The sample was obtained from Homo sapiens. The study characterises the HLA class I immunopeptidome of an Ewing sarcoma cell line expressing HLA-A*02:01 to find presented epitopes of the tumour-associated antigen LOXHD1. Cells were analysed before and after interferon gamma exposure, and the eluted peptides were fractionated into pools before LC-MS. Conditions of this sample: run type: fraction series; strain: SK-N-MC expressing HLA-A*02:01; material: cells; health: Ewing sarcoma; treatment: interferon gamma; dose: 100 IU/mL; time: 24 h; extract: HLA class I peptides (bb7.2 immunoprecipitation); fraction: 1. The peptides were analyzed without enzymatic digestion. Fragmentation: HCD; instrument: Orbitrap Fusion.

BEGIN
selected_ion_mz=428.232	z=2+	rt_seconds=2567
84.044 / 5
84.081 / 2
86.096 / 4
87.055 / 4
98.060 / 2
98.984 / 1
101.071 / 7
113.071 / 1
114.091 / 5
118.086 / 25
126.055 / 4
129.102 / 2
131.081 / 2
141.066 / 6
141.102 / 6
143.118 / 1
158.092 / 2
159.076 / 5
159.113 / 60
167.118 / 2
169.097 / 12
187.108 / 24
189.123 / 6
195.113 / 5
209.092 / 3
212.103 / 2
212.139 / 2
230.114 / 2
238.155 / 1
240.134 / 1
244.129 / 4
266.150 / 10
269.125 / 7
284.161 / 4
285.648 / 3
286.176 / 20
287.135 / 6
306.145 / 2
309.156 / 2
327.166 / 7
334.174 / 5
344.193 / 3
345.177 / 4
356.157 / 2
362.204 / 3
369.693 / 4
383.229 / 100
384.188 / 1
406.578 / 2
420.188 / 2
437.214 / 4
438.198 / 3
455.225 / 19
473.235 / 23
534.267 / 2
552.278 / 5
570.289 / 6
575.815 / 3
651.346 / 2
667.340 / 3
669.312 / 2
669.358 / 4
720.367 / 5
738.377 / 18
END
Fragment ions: imm Q-NH3 84.044 | imm Q 101.071 | y1 118.086 | internal-GT-CO 131.081 | internal-GT-H2O 141.066 | internal-GT 159.076 | a2 159.113 | internal-PP-CO 167.118 | b2-H2O 169.097 | b2 187.108 | y2 189.123 | internal-PP 195.113 | internal-TQ-H2O 212.103 | internal-TQ 230.114 | b3 244.129 | internal-PPA 266.150 | internal-GTQ-H2O 269.125 | y3 286.176 | internal-GTQ 287.135 | b4-H2O 327.166 | b4 345.177 | y4 383.229 | internal-GTQP 384.188 | b5-H2O 455.225 | b5 473.235 | b6-H2O 552.278 | b6 570.289 | y7-H2O 651.346 | b7 667.340 | y7 669.358 | b8-H2O 720.367 | b8 738.377
Leading candidate: SVGTQPPAV [high]
Chemical formula: C37H62N10O13
Theoretical neutral mass: 854.4498 Da
Intensity explained: 82%
Bond coverage: 7 of 8
Taxon: Homo sapiens
Neutral mass: 854.449 Da